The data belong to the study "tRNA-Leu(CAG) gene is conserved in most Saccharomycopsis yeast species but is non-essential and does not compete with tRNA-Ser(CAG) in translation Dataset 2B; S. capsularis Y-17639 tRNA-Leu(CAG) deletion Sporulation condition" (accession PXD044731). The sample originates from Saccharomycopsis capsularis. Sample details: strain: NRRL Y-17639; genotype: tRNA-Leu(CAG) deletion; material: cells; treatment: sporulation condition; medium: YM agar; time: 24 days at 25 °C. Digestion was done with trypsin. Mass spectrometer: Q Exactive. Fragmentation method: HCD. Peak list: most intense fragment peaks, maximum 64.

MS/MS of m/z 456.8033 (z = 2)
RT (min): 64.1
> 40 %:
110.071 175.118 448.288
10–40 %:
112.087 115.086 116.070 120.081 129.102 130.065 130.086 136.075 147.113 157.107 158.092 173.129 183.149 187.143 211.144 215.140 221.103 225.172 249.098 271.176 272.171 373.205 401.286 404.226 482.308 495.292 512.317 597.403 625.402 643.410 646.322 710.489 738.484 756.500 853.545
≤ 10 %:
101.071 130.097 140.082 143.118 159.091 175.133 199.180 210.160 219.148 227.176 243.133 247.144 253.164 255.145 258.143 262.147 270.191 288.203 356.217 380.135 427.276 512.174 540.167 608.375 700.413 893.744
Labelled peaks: 175.118 -> y1, 288.203 -> y2, 401.286 -> y3, 643.410 -> y5, 756.500 -> y6, 270.191 -> b2, 512.317 -> b4, 625.402 -> b5, 738.484 -> b6, 157.107 -> y1-H2O, 158.092 -> y1-NH3, 271.176 -> y2-NH3, 253.164 -> b2-NH3, 495.292 -> b4-NH3, 608.375 -> b5-NH3, 597.403 -> a5, 710.489 -> a6, 448.288 -> precursor-NH3²⁺, 356.217 -> int. LIE, 112.087 -> Imm-R-NH3
Candidates, best first:
#1 RLIELLR (confidence 50%)
#2 RLLEIIR (confidence 50%)
Neutral mass: 911.592 Da